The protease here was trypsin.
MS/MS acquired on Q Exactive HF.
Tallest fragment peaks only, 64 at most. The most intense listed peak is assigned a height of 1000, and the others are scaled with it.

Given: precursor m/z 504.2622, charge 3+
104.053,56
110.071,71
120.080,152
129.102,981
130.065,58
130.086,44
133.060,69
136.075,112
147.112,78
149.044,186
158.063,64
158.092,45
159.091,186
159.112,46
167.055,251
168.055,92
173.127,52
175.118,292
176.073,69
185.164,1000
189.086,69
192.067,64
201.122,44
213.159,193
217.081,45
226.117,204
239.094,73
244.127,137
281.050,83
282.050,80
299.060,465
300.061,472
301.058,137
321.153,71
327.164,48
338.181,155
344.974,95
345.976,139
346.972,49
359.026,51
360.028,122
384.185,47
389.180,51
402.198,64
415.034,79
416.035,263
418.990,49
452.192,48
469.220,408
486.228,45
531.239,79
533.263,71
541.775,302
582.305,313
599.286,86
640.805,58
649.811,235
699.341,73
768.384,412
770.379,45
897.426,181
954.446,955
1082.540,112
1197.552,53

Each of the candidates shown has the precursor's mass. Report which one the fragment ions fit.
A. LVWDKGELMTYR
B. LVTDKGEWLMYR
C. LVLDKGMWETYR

B.

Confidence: secure, 99%
Interpreted peaks:
immonium M	104.053
immonium Y	136.075
y1-NH3+	158.092
immonium W	159.091
internal VT-CO	173.127
y1+	175.118
a2+	185.164
internal TD-CO	189.086
internal VT	201.122
b2+	213.159
internal TD	217.081
internal DK	244.127
y2-NH3+	321.153
y2+	338.181
internal TDKG	402.198
y3-NH3+	452.192
y3+	469.220
y8-NH3++	533.263
y8++	541.775
y4+	582.305
y9++	599.286
y10-H2O++	640.805
y10++	649.811
y11++	699.341
y5+	768.384
y6+	897.426
y7+	954.446
y8+	1082.540